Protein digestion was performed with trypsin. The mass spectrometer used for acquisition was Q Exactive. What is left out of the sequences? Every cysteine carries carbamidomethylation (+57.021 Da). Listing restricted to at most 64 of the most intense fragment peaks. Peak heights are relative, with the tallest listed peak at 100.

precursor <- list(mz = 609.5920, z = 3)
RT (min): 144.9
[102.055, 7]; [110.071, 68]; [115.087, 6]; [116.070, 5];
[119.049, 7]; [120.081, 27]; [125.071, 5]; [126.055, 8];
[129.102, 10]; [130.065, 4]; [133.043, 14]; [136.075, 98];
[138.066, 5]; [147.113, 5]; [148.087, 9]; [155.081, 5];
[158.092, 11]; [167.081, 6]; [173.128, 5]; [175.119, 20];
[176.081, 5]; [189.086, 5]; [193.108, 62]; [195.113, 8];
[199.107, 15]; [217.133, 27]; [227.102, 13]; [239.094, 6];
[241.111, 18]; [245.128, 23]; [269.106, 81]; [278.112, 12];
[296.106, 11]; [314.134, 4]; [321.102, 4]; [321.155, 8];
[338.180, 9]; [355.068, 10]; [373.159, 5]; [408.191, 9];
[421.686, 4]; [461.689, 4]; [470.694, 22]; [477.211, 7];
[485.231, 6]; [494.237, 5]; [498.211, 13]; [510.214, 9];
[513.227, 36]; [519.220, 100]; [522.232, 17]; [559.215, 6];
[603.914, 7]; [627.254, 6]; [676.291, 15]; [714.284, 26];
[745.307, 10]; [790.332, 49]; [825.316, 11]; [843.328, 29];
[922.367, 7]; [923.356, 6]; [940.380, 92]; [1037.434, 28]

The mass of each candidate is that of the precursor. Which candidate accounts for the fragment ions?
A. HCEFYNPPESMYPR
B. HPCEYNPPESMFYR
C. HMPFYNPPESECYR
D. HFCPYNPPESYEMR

Option C: HMPFYNPPESECYR.

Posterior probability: 0.99
Matched peaks:
y1 +R 175.119
y2 +Y 338.180
y3 +C 498.211
y4 +E 627.254
y4++ 314.134
y5 +S 714.284
y6 +E 843.328
y7 +P 940.380
y7++ 470.694
y8 +P 1037.434
y8++ 519.220
b2 +HM 269.106
b4 +PF 513.227
b5 +Y 676.291
b6 +N 790.332
y1-NH3 158.092
y2-NH3 321.155
y6-H2O 825.316
y7-H2O 922.367
y7-NH3 923.356
y7-H2O++ 461.689
y8-H2O++ 510.214
a2 241.111
a4 485.231
parent-NH3+++ 603.914
int PP 195.113
int PE-CO 199.107
int PF-CO 217.133
int PE 227.102
int PF 245.128
int YN 278.112
int PFY 408.191
int PFYN 522.232
immonium E 102.055
immonium H 110.071
immonium F 120.081
immonium C(cam) 133.043
immonium Y 136.075